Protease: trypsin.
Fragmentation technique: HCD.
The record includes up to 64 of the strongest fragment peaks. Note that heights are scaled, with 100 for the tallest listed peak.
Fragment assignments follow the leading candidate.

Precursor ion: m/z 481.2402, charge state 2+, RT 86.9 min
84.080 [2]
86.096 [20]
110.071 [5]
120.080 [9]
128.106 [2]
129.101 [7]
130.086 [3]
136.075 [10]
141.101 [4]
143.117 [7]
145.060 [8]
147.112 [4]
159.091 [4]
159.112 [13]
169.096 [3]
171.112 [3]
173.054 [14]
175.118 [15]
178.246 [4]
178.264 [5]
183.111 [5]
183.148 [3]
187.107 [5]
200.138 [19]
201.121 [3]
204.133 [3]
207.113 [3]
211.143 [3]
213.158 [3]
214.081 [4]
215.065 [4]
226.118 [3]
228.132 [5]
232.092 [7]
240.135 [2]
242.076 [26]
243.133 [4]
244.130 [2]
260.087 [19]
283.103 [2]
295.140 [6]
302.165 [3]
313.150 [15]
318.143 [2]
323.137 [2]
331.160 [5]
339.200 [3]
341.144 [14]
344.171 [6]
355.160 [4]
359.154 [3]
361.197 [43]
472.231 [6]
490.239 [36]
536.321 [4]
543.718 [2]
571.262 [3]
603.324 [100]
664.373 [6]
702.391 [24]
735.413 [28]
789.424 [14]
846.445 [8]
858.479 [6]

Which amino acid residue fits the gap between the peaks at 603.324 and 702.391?
The observed gap, 99.067, agrees with the residue mass of valine (V), 99.068.

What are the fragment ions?
175.12 = y1 | 361.20 = y2 | 490.24 = y3 | 603.32 = y4 | 302.17 = y4++ | 702.39 = y5 | 789.42 = y6 | 846.45 = y7 | 173.05 = b2 | 260.09 = b3 | 359.15 = b4 | 344.17 = y2-NH3 | 472.23 = y3-H2O | 242.08 = b3-H2O | 341.14 = b4-H2O | 145.06 = a2 | 232.09 = a3 | 331.16 = a4 | 159.11 = internal SV-CO | 169.10 = internal SV-H2O | 187.11 = internal SV | 213.16 = internal VL | 226.12 = internal GSV-H2O | 243.13 = internal LE | 244.13 = internal GSV | 86.10 = imm L/I | 159.09 = imm W

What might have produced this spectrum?
N[+0.9840]GSVLEWR
Confidence: secure
Alternative assignments: -

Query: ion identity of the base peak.
The peak at m/z 603.324 is y4: the last 4 residues (LEWR), charge 1+.

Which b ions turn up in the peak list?
b2, b3 and b4.

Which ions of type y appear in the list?
y1, y2, y3, y4, y5, y6 and y7.